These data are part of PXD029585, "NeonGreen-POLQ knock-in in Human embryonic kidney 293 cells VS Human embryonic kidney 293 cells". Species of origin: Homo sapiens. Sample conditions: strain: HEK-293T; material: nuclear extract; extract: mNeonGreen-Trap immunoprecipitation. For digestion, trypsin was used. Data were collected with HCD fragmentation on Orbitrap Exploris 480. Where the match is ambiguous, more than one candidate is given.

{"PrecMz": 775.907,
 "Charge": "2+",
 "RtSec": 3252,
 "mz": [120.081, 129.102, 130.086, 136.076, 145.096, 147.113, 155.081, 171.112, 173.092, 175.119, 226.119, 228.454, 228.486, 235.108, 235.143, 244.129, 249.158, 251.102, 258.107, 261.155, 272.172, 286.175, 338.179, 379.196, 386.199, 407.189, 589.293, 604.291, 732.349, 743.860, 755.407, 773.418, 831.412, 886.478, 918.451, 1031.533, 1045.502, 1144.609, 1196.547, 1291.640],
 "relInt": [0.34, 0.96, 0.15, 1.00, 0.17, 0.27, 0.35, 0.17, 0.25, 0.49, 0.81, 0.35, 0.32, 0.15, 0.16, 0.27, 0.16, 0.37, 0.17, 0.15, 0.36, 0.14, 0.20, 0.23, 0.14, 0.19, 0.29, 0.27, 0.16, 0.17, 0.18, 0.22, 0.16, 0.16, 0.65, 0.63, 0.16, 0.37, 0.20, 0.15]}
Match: ATAYILSVQAEEQK (very strong)
Monoisotopic mass: 1549.7988 Da
Bond coverage: 9 of 13
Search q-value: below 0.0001
Protein's organism: Homo sapiens
Measured neutral mass: 1549.799 Da
Order not shown by the fragments: A1-T2, A10-Q13
Explained peaks: {"129.102": "y1-18", "130.086": "y1-17", "136.076": "immonium Y", "145.096": "a2", "147.113": "y1", "155.081": "b2-18", "173.092": "b2", "226.119": "b3-18", "235.108": "int AY", "244.129": "b3", "258.107": "int EQ", "379.196": "a4", "386.199": "y3-18", "407.189": "b4", "604.291": "y5", "732.349": "y6", "831.412": "y7", "918.451": "y8", "1031.533": "y9", "1144.609": "y10"}